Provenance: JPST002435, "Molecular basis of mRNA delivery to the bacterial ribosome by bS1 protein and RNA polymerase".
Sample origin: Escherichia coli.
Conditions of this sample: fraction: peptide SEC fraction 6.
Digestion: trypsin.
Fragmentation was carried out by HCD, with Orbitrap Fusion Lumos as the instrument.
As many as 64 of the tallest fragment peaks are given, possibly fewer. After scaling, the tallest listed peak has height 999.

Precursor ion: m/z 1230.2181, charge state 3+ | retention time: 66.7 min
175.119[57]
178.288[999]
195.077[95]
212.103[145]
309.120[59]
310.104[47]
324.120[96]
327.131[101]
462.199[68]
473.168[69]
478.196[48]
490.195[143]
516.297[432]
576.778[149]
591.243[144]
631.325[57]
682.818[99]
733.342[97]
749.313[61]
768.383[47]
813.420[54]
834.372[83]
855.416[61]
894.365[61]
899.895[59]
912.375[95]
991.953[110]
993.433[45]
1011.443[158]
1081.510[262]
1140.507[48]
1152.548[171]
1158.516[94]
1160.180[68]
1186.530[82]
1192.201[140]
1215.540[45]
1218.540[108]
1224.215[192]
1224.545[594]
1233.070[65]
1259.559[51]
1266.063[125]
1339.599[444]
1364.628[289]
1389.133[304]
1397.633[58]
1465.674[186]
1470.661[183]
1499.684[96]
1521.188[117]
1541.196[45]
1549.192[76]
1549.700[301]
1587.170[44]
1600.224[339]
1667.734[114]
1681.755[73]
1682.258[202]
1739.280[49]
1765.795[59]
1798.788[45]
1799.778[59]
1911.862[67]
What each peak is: 175.119 is y1 +R, 516.297 is y4 +PLM, 631.325 is y5 +D, 768.383 is y6 +H, 855.416 is y7 +S, 1081.510 is y9 +PE, 1152.548 is y10 +A, 576.778 is y10++, 1364.628 is y12 +PD, 682.818 is y12++, 1465.674 is y13 +T, 733.342 is y13++, 1667.734 is y15 +SD, 834.372 is y15++, 1798.788 is y16 +M, 899.895 is y16++, 1911.862 is y17 +L, 991.953 is y18++ +A, 1215.540 is y22++, 1266.063 is y23++ +T, 1339.599 is y24++ +F, 1389.133 is y25++ +V, 1470.661 is y26++ +Y, 1521.188 is y27++ +T, 1549.700 is y28++ +G, 1600.224 is y29++ +T, 1681.755 is y30++ +Y, 1739.280 is y31++ +D, 1192.201 is y32+++ +P, 212.103 is b2 +NP, 327.131 is b3 +D, 490.195 is b4 +Y, 591.243 is b5 +T, 749.313 is b7 +GT, 912.375 is b8 +Y, 1011.443 is b9 +V, 1158.516 is b10 +F, 1259.559 is b11 +T, 1587.170 is b29++, 1541.196 is y28-NH3++, 195.077 is b2-NH3, 309.120 is b3-H2O, 310.104 is b3-NH3, 473.168 is b4-NH3, 894.365 is b8-H2O, 993.433 is b9-H2O, 1140.507 is b10-H2O, 462.199 is a4, 1224.215 is p-H2O+++, 1224.545 is p-NH3+++, 478.196 is FTND internal, 1682.258 is y30++ 13C, 1799.778 is y16 13C
Candidates: {"NPDYTGTYVFTNDFAALMSDTPDAPESHDPLMR": 0.99}
Source protein: Galactose-1-phosphate uridylyltransferase (galT, P09148)
Protein positions: 66-98
Residues whose order the peaks leave open: N12-A15, S19-D20, P22-D23, P25-E26, P30-M32